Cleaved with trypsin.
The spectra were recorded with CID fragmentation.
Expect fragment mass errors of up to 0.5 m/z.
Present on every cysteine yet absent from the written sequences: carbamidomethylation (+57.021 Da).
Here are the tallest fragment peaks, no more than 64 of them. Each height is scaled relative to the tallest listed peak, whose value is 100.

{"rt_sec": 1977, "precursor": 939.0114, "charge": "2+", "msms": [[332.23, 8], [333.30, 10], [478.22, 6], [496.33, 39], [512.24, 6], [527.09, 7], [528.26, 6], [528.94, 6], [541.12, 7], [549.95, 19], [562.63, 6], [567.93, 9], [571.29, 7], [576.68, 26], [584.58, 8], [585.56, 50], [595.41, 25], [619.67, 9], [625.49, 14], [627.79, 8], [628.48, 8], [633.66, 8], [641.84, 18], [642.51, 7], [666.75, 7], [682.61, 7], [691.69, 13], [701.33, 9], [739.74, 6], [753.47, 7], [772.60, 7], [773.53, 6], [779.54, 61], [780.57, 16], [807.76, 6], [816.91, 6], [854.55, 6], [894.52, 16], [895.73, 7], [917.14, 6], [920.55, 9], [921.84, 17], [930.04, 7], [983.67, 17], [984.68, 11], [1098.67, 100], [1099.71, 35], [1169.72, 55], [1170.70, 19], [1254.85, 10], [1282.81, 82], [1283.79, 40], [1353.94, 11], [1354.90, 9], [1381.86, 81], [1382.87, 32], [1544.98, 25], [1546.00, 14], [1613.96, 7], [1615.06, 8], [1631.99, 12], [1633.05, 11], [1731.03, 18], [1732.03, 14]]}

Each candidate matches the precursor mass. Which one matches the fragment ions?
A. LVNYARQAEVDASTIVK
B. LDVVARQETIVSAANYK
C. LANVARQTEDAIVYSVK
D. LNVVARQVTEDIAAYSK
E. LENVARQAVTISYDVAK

C (LANVARQTEDAIVYSVK). Matched b and y fragment ions: 3 for A, 3 for B, 24 for C, 1 for D and 7 for E.

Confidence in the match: 0.99
What each peak is:
- 333.30: y3
- 496.33: y4
- 595.41: y5
- 779.54: y7
- 894.52: y8
- 512.24: y9(2+)
- 625.49: b6
- 753.47: b7
- 854.55: b8
- 983.67: b9
- 1098.67: b10
- 549.95: b10(2+)
- 1169.72: b11
- 585.56: b11(2+)
- 1282.81: b12
- 1381.86: b13
- 691.69: b13(2+)
- 1544.98: b14
- 1631.99: b15
- 1731.03: b16
- 1613.96: b15-H2O
- 1615.06: b15-NH3
- 930.04: precursor-H2O(2+)
- 780.57: y7 iso1
- 984.68: b9 iso1
- 1099.71: b10 iso1
- 1170.70: b11 iso1
- 1283.79: b12 iso1
- 1382.87: b13 iso1
- 1546.00: b14 iso1
- 1633.05: b15 iso1
- 1732.03: b16 iso1